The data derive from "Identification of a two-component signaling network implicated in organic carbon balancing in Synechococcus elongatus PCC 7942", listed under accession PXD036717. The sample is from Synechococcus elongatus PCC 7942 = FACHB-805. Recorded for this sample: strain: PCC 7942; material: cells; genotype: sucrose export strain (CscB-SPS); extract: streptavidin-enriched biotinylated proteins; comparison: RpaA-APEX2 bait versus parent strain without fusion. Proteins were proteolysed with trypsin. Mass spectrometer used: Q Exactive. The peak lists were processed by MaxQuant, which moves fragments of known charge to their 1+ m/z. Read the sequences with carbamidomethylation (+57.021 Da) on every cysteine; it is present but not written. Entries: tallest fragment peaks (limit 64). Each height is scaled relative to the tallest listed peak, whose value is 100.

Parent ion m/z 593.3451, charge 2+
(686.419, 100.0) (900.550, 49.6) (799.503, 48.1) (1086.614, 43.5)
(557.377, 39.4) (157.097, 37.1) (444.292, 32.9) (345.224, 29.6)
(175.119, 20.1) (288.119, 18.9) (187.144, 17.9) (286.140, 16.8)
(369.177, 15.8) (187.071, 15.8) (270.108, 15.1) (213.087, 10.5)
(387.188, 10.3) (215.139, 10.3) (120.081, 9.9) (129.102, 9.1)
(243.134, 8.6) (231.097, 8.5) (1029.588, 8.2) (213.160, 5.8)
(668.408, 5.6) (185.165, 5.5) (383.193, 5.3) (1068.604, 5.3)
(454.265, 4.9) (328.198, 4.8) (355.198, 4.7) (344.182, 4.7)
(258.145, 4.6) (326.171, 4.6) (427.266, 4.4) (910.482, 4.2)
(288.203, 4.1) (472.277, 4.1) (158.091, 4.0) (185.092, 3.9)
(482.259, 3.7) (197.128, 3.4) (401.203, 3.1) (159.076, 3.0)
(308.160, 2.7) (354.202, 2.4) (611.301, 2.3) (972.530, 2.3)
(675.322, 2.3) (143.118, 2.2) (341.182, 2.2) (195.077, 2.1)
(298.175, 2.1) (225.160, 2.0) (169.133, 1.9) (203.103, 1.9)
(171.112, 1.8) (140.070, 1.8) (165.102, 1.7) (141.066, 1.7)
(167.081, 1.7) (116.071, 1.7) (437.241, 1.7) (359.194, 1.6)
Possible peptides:
* VGETIEIVGLR	firm, 99%
PTMs: none; Monoisotopic mass: 1184.6765 Da; Share of listed intensity explained: 91%; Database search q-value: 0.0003; Organism: Synechococcus elongatus; Order not fixed by the main ion series: none
Labelled peaks:
| m/z | ion |
|---|---|
| 175.119 | y1 |
| 288.203 | y2 |
| 345.224 | y3 |
| 444.292 | y4 |
| 557.377 | y5 |
| 686.419 | y6 |
| 799.503 | y7 |
| 900.550 | y8 |
| 1029.588 | y9 |
| 1086.614 | y10 |
| 157.097 | b2 |
| 286.140 | b3 |
| 387.188 | b4 |
| 158.091 | y1-NH3 |
| 328.198 | y3-NH3 |
| 427.266 | y4-NH3 |
| 668.408 | y6-H2O |
| 1068.604 | y10-H2O |
| 369.177 | b4-H2O |
| 482.259 | b5-H2O |
| 611.301 | b6-H2O |
| 129.102 | a2 |
| 258.145 | a3 |
| 359.194 | a4 |
| 143.118 | GL-CO internal |
| 159.076 | GE-CO internal |
| 171.112 | GL internal |
| 185.165 | IV-CO internal |
| 187.071 | GE internal |
| 187.144 | TI-CO internal |
| 197.128 | TI-H2O internal |
| 203.103 | ET-CO internal |
| 213.087 | ET-H2O internal |
| 213.160 | IV internal |
| 215.139 | TI internal |
| 231.097 | ET internal |
| 243.134 | IE internal |
| 270.108 | GET-H2O internal |
| 288.119 | GET internal |
| 326.171 | ETI-H2O internal |
| 344.182 | ETI internal |
| 401.203 | GETI internal |